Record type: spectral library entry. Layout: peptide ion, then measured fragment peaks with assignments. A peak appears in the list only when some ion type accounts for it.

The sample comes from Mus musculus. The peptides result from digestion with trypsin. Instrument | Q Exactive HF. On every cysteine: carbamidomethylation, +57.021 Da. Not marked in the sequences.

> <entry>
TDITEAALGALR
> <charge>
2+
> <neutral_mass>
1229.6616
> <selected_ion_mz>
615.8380
m/z	Rel. Int.	ion
86.097	100.0	Imm-L/I
102.055	10.2	Imm-E
158.093	4.3	y1-NH3
175.119	23.4	y1
189.087	12.0	a2
199.072	4.1	b2-H2O
217.082	28.7	b2
242.150	3.9	int ALG
312.156	9.0	b3-H2O
330.167	4.0	b3
413.200	4.4	b4-H2O
416.262	15.4	y4
529.345	12.4	y5
600.384	18.3	y6
671.421	38.8	y7
800.462	30.0	y8
901.511	34.4	y9
1014.595	5.1	y10
Chance of being right: 99%

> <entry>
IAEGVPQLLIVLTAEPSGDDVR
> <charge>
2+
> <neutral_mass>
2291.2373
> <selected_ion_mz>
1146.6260
m/z	Rel. Int.	ion
175.119	11.7	y1
185.129	11.7	b2
187.071	5.9	int EG
201.087	6.6	int AE
226.118	48.7	int PQ
258.109	14.9	int AEG
274.187	80.8	y2
286.140	6.4	int EGV
314.170	3.7	b3
339.202	60.2	int PQL
357.177	21.9	int AEGV
371.191	11.2	b4
389.214	20.0	y3
439.329	2.8	int LLIV
442.265	15.7	a5
452.287	48.1	int PQLL
470.259	6.0	b5
472.164	3.5	int PSGDD
561.264	2.9	y5
565.370	28.2	int PQLLI
664.440	19.3	int PQLLIV
728.320	6.7	y7-NH3
745.347	100.0	y7
808.455	4.7	b8
856.378	6.6	y8-H2O
874.393	20.0	y8
921.541	6.1	b9
945.427	36.4	y9
1046.474	69.4	y10
1159.558	71.5	y11
1240.617	5.0	y12-H2O
1258.626	83.1	y12
1371.710	67.6	y13
1484.797	41.6	y14
1597.882	23.7	y15
1725.949	5.7	y16
1823.001	64.6	y17
Chance of being right: 99%

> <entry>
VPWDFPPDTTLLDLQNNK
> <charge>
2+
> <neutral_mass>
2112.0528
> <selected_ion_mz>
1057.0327
m/z	Rel. Int.	ion
147.112	3.1	y1
159.092	15.7	Imm-W
169.134	13.4	a2
197.129	12.4	b2
201.123	7.9	int LD-CO
213.088	3.6	int PD
229.118	5.2	int LD
242.149	4.0	int LQ
256.144	14.9	int PW-CO
261.156	8.0	y2
284.139	30.8	int PW
302.115	8.3	int WD
310.140	9.3	int PPD
358.174	5.0	y3-NH3
375.199	9.7	y3
399.166	100.0	int PWD
411.187	5.6	int PPDT
485.249	5.5	y4-H2O
486.230	7.9	y4-NH3
498.234	35.7	b4
503.257	4.7	y4
546.233	27.3	int PWDF
616.342	16.0	y5
617.309	26.9	a5
625.319	5.6	int PPDTTL
645.304	9.7	b5
731.365	17.2	y6
844.455	12.9	y7
957.542	7.5	y8
1159.624	15.2	y10
1274.662	3.4	y11
1371.708	31.5	y12
1451.745	24.6	y13-NH3
1468.765	89.1	y13
1615.836	2.8	y14
Chance of being right: 99%

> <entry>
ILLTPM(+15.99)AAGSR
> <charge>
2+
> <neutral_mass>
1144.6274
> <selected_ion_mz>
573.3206
m/z	Rel. Int.	ion
86.097	67.9	Imm-L/I
175.119	6.0	y1
187.144	8.8	int LT-CO
199.180	61.1	a2
215.139	14.0	int LT
227.175	62.5	b2
245.095	3.0	int PM(+15.99)
310.211	4.0	int LLT-H2O
316.132	1.2	int PM(+15.99)A
319.172	1.6	y3
328.225	4.7	int LLT
340.259	5.9	b3
390.210	5.1	y4
394.688	1.1	y8-H2O^2+
441.306	2.7	b4
461.246	12.0	y5
544.281	5.4	y6-CH4SO
608.283	8.1	y6
641.336	100.0	y7-CH4SO
705.334	90.5	y7
742.384	28.6	y8-CH4SO
806.382	21.1	y8
855.468	48.2	y9-CH4SO
919.468	15.5	y9
968.552	1.2	y10-CH4SO
Chance of being right: 99%